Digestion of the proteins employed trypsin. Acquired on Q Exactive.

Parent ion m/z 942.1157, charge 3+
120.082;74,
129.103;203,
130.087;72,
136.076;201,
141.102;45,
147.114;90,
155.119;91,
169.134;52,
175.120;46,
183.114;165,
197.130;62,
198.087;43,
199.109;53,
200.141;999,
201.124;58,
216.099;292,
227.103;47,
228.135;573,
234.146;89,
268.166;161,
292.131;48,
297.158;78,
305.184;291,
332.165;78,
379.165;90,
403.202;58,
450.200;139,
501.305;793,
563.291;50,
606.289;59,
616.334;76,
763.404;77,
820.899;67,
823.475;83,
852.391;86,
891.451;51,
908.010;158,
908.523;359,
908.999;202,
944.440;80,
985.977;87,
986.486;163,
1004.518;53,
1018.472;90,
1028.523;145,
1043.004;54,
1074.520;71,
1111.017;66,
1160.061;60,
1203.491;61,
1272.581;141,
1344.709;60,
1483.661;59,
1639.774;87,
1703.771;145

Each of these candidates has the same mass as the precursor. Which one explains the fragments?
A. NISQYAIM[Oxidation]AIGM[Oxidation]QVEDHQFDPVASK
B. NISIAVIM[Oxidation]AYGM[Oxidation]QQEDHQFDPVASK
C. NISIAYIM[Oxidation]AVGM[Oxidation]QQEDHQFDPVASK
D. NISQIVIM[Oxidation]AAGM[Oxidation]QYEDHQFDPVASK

Final answer: A, NISQYAIM[Oxidation]AIGM[Oxidation]QVEDHQFDPVASK. Matched b and y fragment ions: 15 for A, 10 for B, 10 for C and 10 for D.

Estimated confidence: 99%
Labelled peaks:
| m/z | ion |
|---|---|
| 147.114 | y1 |
| 234.146 | y2 |
| 305.184 | y3 |
| 501.305 | y5 |
| 616.334 | y6 |
| 763.404 | y7 |
| 891.451 | y8 |
| 1028.523 | y9 |
| 1272.581 | y11 |
| 1703.771 | y15 |
| 852.391 | y15++ |
| 944.440 | y17++ |
| 1074.520 | y19++ |
| 228.135 | b2 |
| 606.289 | b5 |
| 129.103 | y1-H2O |
| 130.087 | y1-NH3 |
| 1639.774 | y15-CH4SO |
| 297.158 | b3-H2O |
| 200.141 | a2 |
| 169.134 | int PV-CO |
| 183.114 | int IS-H2O |
| 197.130 | int PV |
| 198.087 | int SQ-H2O |
| 201.124 | int IS |
| 216.099 | int SQ |
| 268.166 | int PVA |
| 292.131 | int QY |
| 332.165 | int AIM[Oxidation] |
| 379.165 | int SQY |
| 403.202 | int AIM[Oxidation]A |
| 450.200 | int SQYA |
| 120.082 | imm. F |
| 136.076 | imm. Y |